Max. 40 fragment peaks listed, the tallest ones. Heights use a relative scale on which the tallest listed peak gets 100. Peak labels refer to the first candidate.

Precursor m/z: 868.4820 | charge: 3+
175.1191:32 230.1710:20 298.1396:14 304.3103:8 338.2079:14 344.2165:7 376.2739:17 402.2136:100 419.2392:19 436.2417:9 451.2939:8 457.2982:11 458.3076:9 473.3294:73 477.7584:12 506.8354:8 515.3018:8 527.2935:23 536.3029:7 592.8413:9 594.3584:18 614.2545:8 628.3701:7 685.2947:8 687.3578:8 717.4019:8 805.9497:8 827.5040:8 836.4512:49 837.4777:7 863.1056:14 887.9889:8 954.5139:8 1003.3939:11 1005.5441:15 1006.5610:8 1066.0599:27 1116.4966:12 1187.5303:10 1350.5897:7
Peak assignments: [(230.1710, "whole tag"), (344.2165, "b1"), (376.2739, "y1"), (457.2982, "b2"), (473.3294, "y2"), (594.3584, "b3"), (717.4019, "y4"), (805.9497, "b12 2+"), (1005.5441, "y15 2+"), (1066.0599, "b16 2+")]
Putative peptide: [+229.1629]-NLHPLNELFPLAYIEDPK[+229.1629] plus a sodium ion in place of a proton (+21.982 Da), site not determined
Confidence: tentative
Precursor neutral mass: 2602.424 Da

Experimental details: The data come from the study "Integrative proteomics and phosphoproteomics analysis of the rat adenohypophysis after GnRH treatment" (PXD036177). Derived from Rattus norvegicus. Sample conditions: material: adenohypophysis; multiplexed conditions: negative control and GnRH (gonadorelin) treated. The proteins underwent trypsin digestion. The measurements used Q Exactive HF as the mass spectrometer and HCD for fragmentation.